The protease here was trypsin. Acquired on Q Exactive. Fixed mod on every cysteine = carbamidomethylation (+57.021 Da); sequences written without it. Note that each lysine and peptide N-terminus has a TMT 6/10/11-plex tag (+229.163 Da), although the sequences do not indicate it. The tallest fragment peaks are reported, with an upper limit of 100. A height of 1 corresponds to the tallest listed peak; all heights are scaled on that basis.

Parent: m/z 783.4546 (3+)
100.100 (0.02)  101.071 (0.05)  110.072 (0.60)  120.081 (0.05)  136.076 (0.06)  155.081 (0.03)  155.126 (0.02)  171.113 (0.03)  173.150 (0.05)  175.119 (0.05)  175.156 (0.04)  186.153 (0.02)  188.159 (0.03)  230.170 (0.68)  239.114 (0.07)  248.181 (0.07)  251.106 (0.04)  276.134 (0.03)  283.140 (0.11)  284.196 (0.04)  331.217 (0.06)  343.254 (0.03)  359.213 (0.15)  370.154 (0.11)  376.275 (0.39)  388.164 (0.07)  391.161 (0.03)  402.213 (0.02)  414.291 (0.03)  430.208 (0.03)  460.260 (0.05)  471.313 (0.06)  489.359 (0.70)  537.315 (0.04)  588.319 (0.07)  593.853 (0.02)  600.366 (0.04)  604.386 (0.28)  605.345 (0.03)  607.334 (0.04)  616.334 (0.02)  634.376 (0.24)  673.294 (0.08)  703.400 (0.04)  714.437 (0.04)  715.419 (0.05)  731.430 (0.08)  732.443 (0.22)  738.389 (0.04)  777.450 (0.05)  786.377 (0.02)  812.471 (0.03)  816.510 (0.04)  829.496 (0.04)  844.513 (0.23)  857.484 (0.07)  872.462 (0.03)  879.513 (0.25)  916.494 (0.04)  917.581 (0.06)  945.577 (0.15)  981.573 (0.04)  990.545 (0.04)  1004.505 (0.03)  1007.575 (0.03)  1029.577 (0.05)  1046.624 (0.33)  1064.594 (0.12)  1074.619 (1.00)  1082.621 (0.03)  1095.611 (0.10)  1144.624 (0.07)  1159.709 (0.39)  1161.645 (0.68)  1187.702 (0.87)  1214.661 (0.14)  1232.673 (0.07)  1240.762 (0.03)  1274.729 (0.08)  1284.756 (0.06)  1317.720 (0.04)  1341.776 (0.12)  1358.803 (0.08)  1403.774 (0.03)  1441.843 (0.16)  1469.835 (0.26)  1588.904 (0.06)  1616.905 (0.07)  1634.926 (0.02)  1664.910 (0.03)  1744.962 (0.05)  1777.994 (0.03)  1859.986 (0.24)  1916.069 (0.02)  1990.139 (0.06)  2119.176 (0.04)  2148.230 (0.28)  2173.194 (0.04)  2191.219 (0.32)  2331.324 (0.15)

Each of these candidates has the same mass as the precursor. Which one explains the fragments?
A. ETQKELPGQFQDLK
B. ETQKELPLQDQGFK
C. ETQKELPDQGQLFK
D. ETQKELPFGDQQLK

Option A, ETQKELPGQFQDLK.

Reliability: very high, 99%
Fragment assignments: 101.071 imm Q | 120.081 imm F | 155.081 int(PG) | 230.170 tag ion | 276.134 int(QF) | 283.140 int(PGQ) | 331.217 a1 | 359.213 b1 | 376.275 y1 | 391.161 int(FQD) | 430.208 int(PGQF) | 460.260 b2 | 489.359 y2 | 588.319 b3 | 604.386 y3 | 673.294 int(PGQFQD) | 714.437 y4-H2O | 715.419 y4-NH3 | 732.443 y4 | 777.450 p-H2O+++ | 879.513 y5 | 917.581 a4 | 945.577 b4 | 990.545 y6-NH3 | 1007.575 y6 | 1046.624 a5 | 1064.594 y7 | 1074.619 b5 | 1144.624 y8-NH3 | 1159.709 a6 | 1161.645 y8 | 1187.702 b6 | 1274.729 y9 | 1284.756 b7 | 1341.776 b8 | 1403.774 y10 | 1441.843 a9 | 1469.835 b9 | 1588.904 a10 | 1616.905 b10 | 1744.962 b11 | 1859.986 b12 | 1990.139 y13